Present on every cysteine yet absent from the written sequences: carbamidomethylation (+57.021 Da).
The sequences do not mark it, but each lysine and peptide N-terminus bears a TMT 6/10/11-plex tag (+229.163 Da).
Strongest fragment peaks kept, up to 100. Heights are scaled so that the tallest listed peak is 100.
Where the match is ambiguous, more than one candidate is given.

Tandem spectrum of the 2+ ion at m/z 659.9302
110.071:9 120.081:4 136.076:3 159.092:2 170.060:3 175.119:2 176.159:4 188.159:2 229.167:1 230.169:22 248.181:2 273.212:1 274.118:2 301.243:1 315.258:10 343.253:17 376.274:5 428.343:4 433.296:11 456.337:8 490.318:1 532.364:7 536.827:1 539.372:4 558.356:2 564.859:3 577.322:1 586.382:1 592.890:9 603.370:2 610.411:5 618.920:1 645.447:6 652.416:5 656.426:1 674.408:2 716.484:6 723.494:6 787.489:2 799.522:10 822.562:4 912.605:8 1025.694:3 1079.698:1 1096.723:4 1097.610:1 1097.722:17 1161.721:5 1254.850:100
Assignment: LLM(+15.99)ALVGK
Est. probability: 0.99
Close rivals: none close
Modified residues: oxidation on M3 | Formula: C55[13C]8H113N11[15N]2O14S | Bond coverage: 7 of 7 | Protein: Annexin (NEMVEDRAFT_v1g195888, A7T6G0) | Organism: Nematostella vectensis | Precursor neutral mass: 1317.846 Da | Order taken from the database: none
Ion assignments: 230.17 whole tag; 315.26 a(1); 343.25 b(1); 376.27 y(1); 428.34 a(2); 433.30 y(2); 456.34 b(2); 532.36 y(3); 539.37 b(3)-CH4SO; 603.37 b(3); 610.41 b(4)-CH4SO; 645.45 y(4); 674.41 b(4); 716.48 y(5); 723.49 b(5)-CH4SO; 787.49 b(5); 799.52 y(6)-CH4SO; 822.56 b(6)-CH4SO; 912.61 y(7)-CH4SO

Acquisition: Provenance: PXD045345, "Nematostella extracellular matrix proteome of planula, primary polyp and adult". Species sampled: Nematostella vectensis. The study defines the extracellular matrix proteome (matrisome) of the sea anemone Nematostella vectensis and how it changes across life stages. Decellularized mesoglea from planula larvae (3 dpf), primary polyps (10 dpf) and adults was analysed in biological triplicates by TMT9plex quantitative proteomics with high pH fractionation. Recorded for this sample: material: decellularized mesoglea (extracellular matrix). For digestion, trypsin was used. Spectrometer: Q Exactive.